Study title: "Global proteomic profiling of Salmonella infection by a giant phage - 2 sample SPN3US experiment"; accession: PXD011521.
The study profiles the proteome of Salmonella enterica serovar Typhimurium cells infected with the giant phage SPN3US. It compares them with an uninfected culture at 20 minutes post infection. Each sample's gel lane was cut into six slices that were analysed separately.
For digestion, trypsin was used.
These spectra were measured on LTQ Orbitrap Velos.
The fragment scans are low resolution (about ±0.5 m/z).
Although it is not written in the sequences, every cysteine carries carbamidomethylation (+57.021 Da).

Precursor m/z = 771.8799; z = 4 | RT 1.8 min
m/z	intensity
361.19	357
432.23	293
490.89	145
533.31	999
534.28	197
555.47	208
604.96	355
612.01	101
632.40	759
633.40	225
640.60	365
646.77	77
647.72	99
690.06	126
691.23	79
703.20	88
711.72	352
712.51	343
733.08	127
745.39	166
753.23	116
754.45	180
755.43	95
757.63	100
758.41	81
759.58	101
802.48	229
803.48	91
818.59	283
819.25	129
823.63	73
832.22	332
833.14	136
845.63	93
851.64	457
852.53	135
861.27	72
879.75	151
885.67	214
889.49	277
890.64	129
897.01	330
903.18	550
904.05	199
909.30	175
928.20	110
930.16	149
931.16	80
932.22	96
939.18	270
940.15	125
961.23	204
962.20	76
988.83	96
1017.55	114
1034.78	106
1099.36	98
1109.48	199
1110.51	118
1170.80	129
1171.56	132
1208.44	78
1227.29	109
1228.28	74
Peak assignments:
361.19  y3
432.23  y4
490.89  b9++
533.31  y5
534.28  y5 isotope
555.47  b10++
604.96  b11++
632.40  y6
633.40  y6 isotope
640.60  b12++
646.77  y12++
711.72  b13++ or y13++
745.39  y7
759.58  b14-H2O++
802.48  y8
803.48  y8 isotope
832.22  y15++
889.49  y9
890.64  y9 isotope
897.01  b16++
903.18  y16++
930.16  y17-H2O++
939.18  y17++
961.23  b17++
988.83  y18++
1017.55  y10
1034.78  b18++
1109.48  b10
1110.51  b10 isotope
1170.80  b21++
1208.44  b11
1227.29  b22++
Best candidate: HEIISEAEAEVAE(me)IQEQFQSGLVTAGER
Probability: 55%
Other contenders: HEIISEAEAEVAEIQE(me)QFQSGLVTAGER (prob. 30%)
The site of the modification is ambiguous.